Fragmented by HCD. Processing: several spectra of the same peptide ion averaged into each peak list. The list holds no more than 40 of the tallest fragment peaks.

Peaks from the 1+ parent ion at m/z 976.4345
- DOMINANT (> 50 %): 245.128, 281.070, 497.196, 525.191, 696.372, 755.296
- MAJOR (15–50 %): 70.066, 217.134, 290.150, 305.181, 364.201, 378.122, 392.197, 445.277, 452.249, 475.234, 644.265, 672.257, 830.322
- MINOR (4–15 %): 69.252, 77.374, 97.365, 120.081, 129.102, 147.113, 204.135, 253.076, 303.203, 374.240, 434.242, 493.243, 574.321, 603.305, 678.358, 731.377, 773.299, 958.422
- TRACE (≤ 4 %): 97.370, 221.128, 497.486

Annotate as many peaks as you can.
y1+ +K: 147.113
y2+ +G: 204.135
y3+ +T: 305.181
y4+ +F: 452.249
y6+ +PF: 696.372
b2+ +C[Pyro-carbamidomethyl]H: 281.070
b3+ +P: 378.122
b4+ +F: 525.191
b5+ +F: 672.257
b6+ +T: 773.299
b7+ +G: 830.322
y1-H2O+: 129.102
y4-H2O+: 434.242
y6-H2O+: 678.358
b6-H2O+: 755.296
a2+: 253.076
a4+: 497.196
a5+: 644.265
prec-H2O+: 958.422
int(PF-CO): 217.134
int(PF): 245.128
int(PFF): 392.197
int(PFFT): 493.243
imm(P): 70.066
imm(F): 120.081

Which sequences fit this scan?
C[Pyro-carbamidomethyl]HPFFTGK
Assignment confidence: confident, 99%

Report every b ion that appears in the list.
b2, b3, b4, b5, b6 and b7.

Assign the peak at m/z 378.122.
At m/z 378.122 the ion is b3+, which denotes the first 3 residues (CHP), charge 1+.